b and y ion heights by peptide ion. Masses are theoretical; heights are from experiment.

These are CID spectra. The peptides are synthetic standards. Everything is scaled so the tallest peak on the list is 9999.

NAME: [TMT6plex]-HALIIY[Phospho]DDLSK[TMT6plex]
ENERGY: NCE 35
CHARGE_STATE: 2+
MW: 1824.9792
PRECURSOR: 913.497
mz | Relative | annotation
---: | ---: | ---:
367.229 | 3798 | b1
376.276 | 2800 | y1
438.266 | 4699 | b2
463.308 | 1899 | y2
510.778 | 200 | b6^2
551.350 | 8700 | b3
576.392 | 9999 | y3
625.805 | 100 | b8^2
664.434 | 7797 | b4
691.419 | 7201 | y4
725.863 | 100 | b10^2
730.386 | 200 | y10^2
777.518 | 4099 | b5
806.446 | 1800 | y5
1020.548 | 1300 | b6
1049.475 | 3798 | y6
1135.575 | 6201 | b7
1162.559 | 6401 | y7
1250.602 | 8900 | b8
1275.644 | 7402 | y8
1363.686 | 1300 | b9
1388.728 | 4599 | y9
1450.718 | 600 | b10
1459.765 | 3200 | y10

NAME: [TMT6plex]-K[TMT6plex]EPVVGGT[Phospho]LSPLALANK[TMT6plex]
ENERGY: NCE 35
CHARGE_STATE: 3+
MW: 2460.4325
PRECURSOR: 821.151
mz | Relative | annotation
---: | ---: | ---:
358.739 | 900 | b2^2
376.276 | 3401 | y1
407.265 | 200 | b3^2
429.784 | 300 | y6^2
456.800 | 1300 | b4^2
478.311 | 2199 | y7^2
490.319 | 2500 | y2
506.334 | 1600 | b5^2
521.827 | 500 | y8^2
534.845 | 600 | b6^2
561.356 | 3501 | y3
563.355 | 900 | b7^2
578.369 | 300 | y9^2
587.428 | 1300 | b1
653.862 | 100 | b8^2
668.876 | 400 | y10^2
674.440 | 3798 | y4
697.386 | 1600 | y11^2
710.404 | 600 | b9^2
716.471 | 1600 | b2
725.897 | 700 | y12^2
745.477 | 7997 | y5
753.920 | 1600 | b10^2
775.431 | 800 | y13^2
802.447 | 3701 | b11^2
813.523 | 200 | b3
824.965 | 100 | y14^2
858.561 | 2099 | y6
873.492 | 400 | y15^2
894.507 | 2600 | b13^2
912.592 | 2099 | b4
938.013 | 1500 | y16^2
951.049 | 1700 | b14^2
955.614 | 9999 | y7
986.568 | 1700 | b15^2
1011.660 | 1200 | b5
1042.646 | 3300 | y8
1043.589 | 2400 | b16^2
1068.682 | 300 | b6
1125.703 | 400 | b7
1155.730 | 1700 | y9
1419.801 | 200 | b9
1450.787 | 300 | y12
1506.833 | 200 | b10

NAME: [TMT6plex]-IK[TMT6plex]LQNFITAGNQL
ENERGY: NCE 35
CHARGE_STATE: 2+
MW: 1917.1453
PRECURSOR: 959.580
mz | Relative | annotation
---: | ---: | ---:
343.254 | 300 | b1
502.262 | 200 | y5
601.887 | 2099 | b6^2
603.310 | 900 | y6
658.429 | 3300 | b7^2
700.512 | 1500 | b2
708.953 | 3501 | b8^2
716.394 | 300 | y7
744.471 | 2700 | b9^2
772.982 | 1899 | b10^2
813.596 | 600 | b3
830.003 | 4899 | b11^2
863.462 | 400 | y8
894.033 | 9999 | b12^2
941.655 | 1999 | b4
1055.698 | 700 | b5
1202.766 | 1400 | b6
1218.648 | 100 | y11
1315.850 | 3501 | b7
1416.898 | 1200 | b8
1487.935 | 800 | b9
1544.956 | 400 | b10
1575.906 | 200 | y12
1658.999 | 300 | b11

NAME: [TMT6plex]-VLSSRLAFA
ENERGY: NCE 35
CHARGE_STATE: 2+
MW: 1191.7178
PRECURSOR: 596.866
mz | Relative | annotation
---: | ---: | ---:
237.123 | 1400 | y2
308.160 | 200 | y3
329.239 | 4799 | b1
386.748 | 5297 | b5^2
421.245 | 1200 | y4
442.323 | 2800 | b2
443.290 | 1600 | b6^2
478.808 | 4099 | b7^2
529.355 | 1700 | b3
552.342 | 7299 | b8^2
577.346 | 400 | y5
616.387 | 600 | b4
664.378 | 900 | y6
751.410 | 4099 | y7
772.488 | 300 | b5
864.494 | 9999 | y8
956.609 | 900 | b7

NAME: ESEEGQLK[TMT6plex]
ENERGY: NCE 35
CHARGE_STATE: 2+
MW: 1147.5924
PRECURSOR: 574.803
mz | Relative | annotation
---: | ---: | ---:
346.124 | 400 | b3
376.276 | 9999 | y1
402.245 | 600 | y5^2
466.766 | 500 | y6^2
475.167 | 1300 | b4
489.360 | 6201 | y2
510.282 | 700 | y7^2
532.189 | 900 | b5
617.418 | 1100 | y3
660.247 | 1000 | b6
674.440 | 2600 | y4
773.331 | 1600 | b7
803.482 | 900 | y5

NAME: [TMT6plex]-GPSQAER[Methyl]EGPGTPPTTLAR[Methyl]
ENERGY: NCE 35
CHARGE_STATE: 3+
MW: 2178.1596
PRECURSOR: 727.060
mz | Relative | annotation
---: | ---: | ---:
237.655 | 400 | y4^2
260.172 | 100 | y2
287.192 | 800 | b1
336.706 | 100 | y6^2
373.256 | 200 | y3
384.244 | 200 | b2
385.232 | 2400 | y7^2
471.276 | 600 | b3
474.303 | 300 | y4
485.269 | 1100 | b7^2
512.793 | 1300 | y10^2
541.304 | 1100 | y11^2
549.791 | 2500 | b8^2
575.351 | 700 | y5
578.301 | 1300 | b9^2
599.335 | 1800 | b4
626.828 | 400 | b10^2
655.339 | 1300 | b11^2
670.372 | 2099 | b5
672.404 | 2099 | y6
690.883 | 7001 | y13^2
705.862 | 7797 | b12^2
754.389 | 600 | b13^2
755.405 | 400 | y14^2
769.457 | 9999 | y7
790.923 | 800 | y15^2
799.415 | 5297 | b6
802.915 | 400 | b14^2
853.439 | 1800 | b15^2
854.952 | 700 | y16^2
870.504 | 1200 | y8
898.469 | 400 | y17^2
903.963 | 3401 | b16^2
927.526 | 800 | y9
946.995 | 5698 | y18^2
960.505 | 4099 | b17^2
969.531 | 500 | b7
996.023 | 6298 | b18^2
1024.579 | 2900 | y10
1081.600 | 5297 | y11
1098.574 | 200 | b8
1155.596 | 300 | b9
1210.643 | 1300 | y12
1410.718 | 1100 | b12
1705.871 | 100 | b15

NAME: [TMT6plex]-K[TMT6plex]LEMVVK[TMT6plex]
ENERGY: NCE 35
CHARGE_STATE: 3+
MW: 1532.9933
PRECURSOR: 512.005
mz | Relative | annotation
---: | ---: | ---:
188.642 | 100 | y1^2
287.710 | 300 | y3^2
294.218 | 1400 | b1^2
350.760 | 900 | b2^2
376.276 | 3501 | y1
415.281 | 9999 | b3^2
417.751 | 200 | y5^2
474.293 | 500 | y6^2
475.344 | 4499 | y2
480.801 | 5898 | b4^2
530.335 | 4299 | b5^2
574.413 | 3000 | y3
579.870 | 1800 | b6^2
587.428 | 600 | b1
705.453 | 3200 | y4
829.555 | 500 | b3
834.496 | 900 | y5
947.580 | 700 | y6
960.595 | 200 | b4
1059.664 | 500 | b5
1158.732 | 400 | b6

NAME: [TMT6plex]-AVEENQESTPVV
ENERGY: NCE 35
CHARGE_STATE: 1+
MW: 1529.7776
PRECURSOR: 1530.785
mz | Relative | annotation
---: | ---: | ---:
529.318 | 958 | b3
658.361 | 1701 | b4
772.404 | 1809 | b5
900.462 | 3086 | b6
1029.505 | 7021 | b7
1116.537 | 5214 | b8
1217.585 | 9999 | b9
1314.637 | 319 | b10
1413.706 | 5746 | b11

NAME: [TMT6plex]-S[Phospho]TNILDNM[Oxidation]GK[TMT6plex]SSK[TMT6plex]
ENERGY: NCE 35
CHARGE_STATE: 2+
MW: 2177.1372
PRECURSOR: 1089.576
mz | Relative | annotation
---: | ---: | ---:
376.276 | 900 | y1
397.169 | 400 | b1
463.308 | 300 | y2
550.340 | 700 | y3
612.259 | 300 | b3
613.352 | 800 | y7^2
725.343 | 1100 | b4
727.408 | 200 | y9^2
783.950 | 100 | y10^2
814.910 | 400 | b10^2
838.427 | 1100 | b5
840.971 | 100 | y11^2
858.426 | 600 | b11^2
891.495 | 1899 | y12^2
901.942 | 2800 | b12^2
907.598 | 400 | y4
953.454 | 7597 | b6
964.619 | 1000 | y5
1067.497 | 500 | b7
1111.655 | 400 | y6
1214.533 | 400 | b8
1225.698 | 9999 | y7
1340.724 | 1000 | y8
1453.808 | 1000 | y9
1566.893 | 400 | y10
1628.812 | 200 | b10
1680.935 | 200 | y11
1781.983 | 400 | y12

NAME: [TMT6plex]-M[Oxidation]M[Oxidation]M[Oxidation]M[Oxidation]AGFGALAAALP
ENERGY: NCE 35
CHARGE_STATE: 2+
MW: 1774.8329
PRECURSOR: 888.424
mz | Relative | annotation
---: | ---: | ---:
830.477 | 9999 | y9

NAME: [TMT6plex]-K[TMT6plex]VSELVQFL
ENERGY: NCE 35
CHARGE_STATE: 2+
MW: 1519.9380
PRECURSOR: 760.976
mz | Relative | annotation
---: | ---: | ---:
451.789 | 800 | b4^2
508.331 | 1400 | b5^2
557.865 | 2600 | b6^2
587.428 | 200 | b1
621.895 | 9999 | b7^2
686.497 | 300 | b2
695.429 | 4699 | b8^2
902.571 | 300 | b4
1015.655 | 600 | b5
1114.724 | 1500 | b6
1242.782 | 300 | b7

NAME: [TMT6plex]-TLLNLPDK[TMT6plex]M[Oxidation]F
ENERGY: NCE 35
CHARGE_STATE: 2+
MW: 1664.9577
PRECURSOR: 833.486
mz | Relative | annotation
---: | ---: | ---:
313.122 | 200 | y2
331.218 | 1200 | b1
441.733 | 300 | y5^2
444.302 | 2300 | b2
557.386 | 3701 | b3
611.839 | 300 | y8^2
668.381 | 200 | y9^2
670.380 | 6899 | y3
671.429 | 7402 | b4
677.429 | 3401 | b8^2
750.947 | 2099 | b9^2
784.513 | 9398 | b5
785.406 | 3899 | y4
881.566 | 200 | b6
882.459 | 6498 | y5
995.543 | 1700 | y6
996.593 | 9999 | b7
1109.586 | 2199 | y7
1222.670 | 1500 | y8
1335.754 | 700 | y9
1353.851 | 100 | b8

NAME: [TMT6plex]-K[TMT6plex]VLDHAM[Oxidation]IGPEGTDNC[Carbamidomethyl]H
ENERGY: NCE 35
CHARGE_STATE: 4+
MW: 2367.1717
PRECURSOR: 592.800
mz | Relative | annotation
---: | ---: | ---:
316.107 | 200 | y2
351.227 | 1600 | b5^3
374.906 | 2600 | b6^3
423.918 | 9198 | b7^3
430.150 | 700 | y3
457.807 | 2600 | b4^2
461.613 | 2300 | b8^3
465.175 | 3200 | y8^2
480.620 | 9999 | b9^3
493.685 | 1100 | y9^2
512.971 | 500 | b10^3
526.337 | 2500 | b5^2
545.177 | 500 | y4
550.227 | 800 | y10^2
555.985 | 3501 | b11^3
561.855 | 2400 | b6^2
574.992 | 800 | b12^3
608.674 | 200 | b13^3
623.745 | 300 | y11^2
635.373 | 3798 | b7^2
646.225 | 500 | y5
647.017 | 1800 | b14^3
659.264 | 300 | y12^2
685.031 | 1200 | b15^3
686.497 | 300 | b2
691.915 | 2500 | b8^2
703.246 | 2300 | y6
720.426 | 5698 | b9^2
727.793 | 100 | y13^2
738.375 | 1899 | b16^3
832.289 | 500 | y7
833.474 | 400 | b11^2
861.984 | 100 | b12^2
912.508 | 300 | b13^2
914.608 | 300 | b4
929.342 | 3300 | y8
970.022 | 200 | b14^2
986.363 | 1899 | y9
1099.447 | 500 | y10